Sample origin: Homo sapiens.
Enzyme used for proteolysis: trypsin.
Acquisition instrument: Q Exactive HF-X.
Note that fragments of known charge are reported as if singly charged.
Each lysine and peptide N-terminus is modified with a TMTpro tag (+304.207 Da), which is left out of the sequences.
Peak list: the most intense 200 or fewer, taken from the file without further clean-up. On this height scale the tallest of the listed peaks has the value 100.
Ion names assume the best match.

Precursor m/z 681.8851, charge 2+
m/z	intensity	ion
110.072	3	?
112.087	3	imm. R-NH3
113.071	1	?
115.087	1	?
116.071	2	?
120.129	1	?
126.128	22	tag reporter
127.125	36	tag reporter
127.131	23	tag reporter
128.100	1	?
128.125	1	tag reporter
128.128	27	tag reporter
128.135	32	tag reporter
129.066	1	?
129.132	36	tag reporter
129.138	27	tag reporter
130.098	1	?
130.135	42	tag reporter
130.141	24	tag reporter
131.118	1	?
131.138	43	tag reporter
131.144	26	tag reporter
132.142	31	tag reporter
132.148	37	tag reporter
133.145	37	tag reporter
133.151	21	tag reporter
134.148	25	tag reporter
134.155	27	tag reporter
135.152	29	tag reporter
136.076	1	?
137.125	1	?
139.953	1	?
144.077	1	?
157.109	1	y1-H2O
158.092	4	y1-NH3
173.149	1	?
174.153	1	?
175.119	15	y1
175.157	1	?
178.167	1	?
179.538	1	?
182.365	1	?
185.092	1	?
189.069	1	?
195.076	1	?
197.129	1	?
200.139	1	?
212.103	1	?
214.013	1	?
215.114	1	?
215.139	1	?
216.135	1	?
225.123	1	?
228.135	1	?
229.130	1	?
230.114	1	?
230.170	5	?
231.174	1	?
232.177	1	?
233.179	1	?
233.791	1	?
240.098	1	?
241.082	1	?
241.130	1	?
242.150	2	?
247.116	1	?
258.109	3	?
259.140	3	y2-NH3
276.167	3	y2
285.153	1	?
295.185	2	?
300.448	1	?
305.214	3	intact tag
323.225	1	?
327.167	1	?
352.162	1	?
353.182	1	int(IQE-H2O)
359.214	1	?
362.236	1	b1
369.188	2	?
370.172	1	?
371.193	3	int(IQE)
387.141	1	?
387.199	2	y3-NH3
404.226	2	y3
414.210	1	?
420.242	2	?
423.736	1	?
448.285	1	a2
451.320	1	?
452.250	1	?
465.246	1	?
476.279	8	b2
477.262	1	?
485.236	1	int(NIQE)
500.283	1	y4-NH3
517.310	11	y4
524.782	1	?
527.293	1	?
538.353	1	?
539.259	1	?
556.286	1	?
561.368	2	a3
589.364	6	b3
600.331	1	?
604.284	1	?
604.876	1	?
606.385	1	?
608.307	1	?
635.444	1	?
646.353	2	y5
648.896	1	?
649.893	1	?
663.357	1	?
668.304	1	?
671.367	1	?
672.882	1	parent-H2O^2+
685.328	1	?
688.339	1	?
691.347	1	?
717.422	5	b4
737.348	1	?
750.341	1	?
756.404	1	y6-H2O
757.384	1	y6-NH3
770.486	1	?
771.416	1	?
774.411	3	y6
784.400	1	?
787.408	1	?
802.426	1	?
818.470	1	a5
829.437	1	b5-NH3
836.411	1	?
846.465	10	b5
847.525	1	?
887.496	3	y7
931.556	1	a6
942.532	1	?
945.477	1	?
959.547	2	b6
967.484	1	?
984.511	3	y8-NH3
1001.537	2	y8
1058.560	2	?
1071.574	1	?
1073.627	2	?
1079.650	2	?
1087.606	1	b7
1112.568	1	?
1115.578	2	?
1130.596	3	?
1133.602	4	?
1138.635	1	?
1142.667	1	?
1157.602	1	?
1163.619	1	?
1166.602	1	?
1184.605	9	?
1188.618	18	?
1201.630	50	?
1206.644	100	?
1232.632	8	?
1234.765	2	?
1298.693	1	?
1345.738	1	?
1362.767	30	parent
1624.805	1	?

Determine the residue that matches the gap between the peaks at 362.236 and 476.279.
gap=114.043; residue=asparagine (N); residue mass=114.043

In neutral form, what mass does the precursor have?
1361.756 Da [(m/z − 1.00728) × 2].

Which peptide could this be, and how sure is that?
GNIQEIQTR, secure, 99%

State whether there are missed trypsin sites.
No, none.

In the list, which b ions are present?
b1, b2, b3, b4, b5, b6 and b7.

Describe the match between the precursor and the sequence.
Calculation gives m/z 681.8867, hence an error of -2.3 ppm.

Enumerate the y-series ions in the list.
y1, y2, y3, y4, y5, y6, y7 and y8.